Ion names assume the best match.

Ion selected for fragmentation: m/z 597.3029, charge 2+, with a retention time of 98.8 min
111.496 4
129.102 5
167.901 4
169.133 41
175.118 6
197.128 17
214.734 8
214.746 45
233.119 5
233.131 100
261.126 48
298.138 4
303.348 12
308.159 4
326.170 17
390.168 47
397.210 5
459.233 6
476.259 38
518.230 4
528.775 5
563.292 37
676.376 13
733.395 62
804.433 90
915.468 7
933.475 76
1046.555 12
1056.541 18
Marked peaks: 175.118 [y_1 +R], 476.259 [y_4 +PFG], 563.292 [y_5 +S], 676.376 [y_6 +L], 733.395 [y_7 +G], 804.433 [y_8 +A], 933.475 [y_9 +E], 1046.555 [y_10 +L], 261.126 [b_2 +M(+15.99)L], 390.168 [b_3 +E], 518.230 [b_5 +AG], 459.233 [y_4-NH3], 915.468 [y_9-H2O], 197.128 [b_2-CH4SO], 326.170 [b_3-CH4SO], 397.210 [b_4-CH4SO], 233.131 [a_2]
Peptide: M(+15.99)LEAGLSPFGR
Chance of being right: 0.99
Modifications: oxidation on M1
Molecular formula: C52H84N14O16S
Calculated monoisotopic mass: 1192.5910 Da
Precursor error: +0.2 ppm
Cleavages seen: 8 of 10
Stretches of unproven order: P8-G10

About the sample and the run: Species of origin: Nautilia sp. PV-1. Recorded for this sample: strain: PV-1; material: cells; genome: NZ_CP026530. Digest: trypsin. Measurements were performed with Q Exactive HF as the instrument.